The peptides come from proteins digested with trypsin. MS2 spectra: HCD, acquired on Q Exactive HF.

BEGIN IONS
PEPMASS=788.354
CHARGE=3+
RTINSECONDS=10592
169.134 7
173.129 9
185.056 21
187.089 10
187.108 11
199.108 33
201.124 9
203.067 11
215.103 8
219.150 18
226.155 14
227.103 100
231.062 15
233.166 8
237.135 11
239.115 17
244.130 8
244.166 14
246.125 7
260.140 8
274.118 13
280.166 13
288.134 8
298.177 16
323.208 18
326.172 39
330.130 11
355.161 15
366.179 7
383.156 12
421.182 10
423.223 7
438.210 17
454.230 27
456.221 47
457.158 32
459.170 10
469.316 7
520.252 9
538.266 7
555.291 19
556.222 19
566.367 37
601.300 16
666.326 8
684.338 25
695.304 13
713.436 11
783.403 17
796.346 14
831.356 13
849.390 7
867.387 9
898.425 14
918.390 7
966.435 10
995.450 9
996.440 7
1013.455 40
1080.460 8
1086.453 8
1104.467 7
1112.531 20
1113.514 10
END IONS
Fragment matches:
456.221,y4
555.291,y5
684.338,y6
783.403,y7
898.425,y8
1013.455,y9
1112.531,y10
231.062,b2
457.158,b4
556.222,b5
831.356,b7
918.390,b8
1104.467,b9
438.210,y4-H2O
538.266,y5-NH3
666.326,y6-H2O
995.450,y9-H2O
996.440,y9-NH3
1086.453,b9-H2O
203.067,a2
326.172,internal-PEV
330.130,internal-VDD
366.179,internal-EVH
454.230,internal-PEVQ
459.170,internal-DDVE
601.300,internal-PEVQF
Top hit: DDPEVQFSWFVDDVEVHTAQ
Confidence in the match: very strong
Next best: none close
PTMs: none; Formula: C106H147N25O37; Monoisotopic mass: 2362.0390 Da; Bond coverage: 13 of 19; Neutral mass: 2362.040 Da; Termini: one end was not made by the enzyme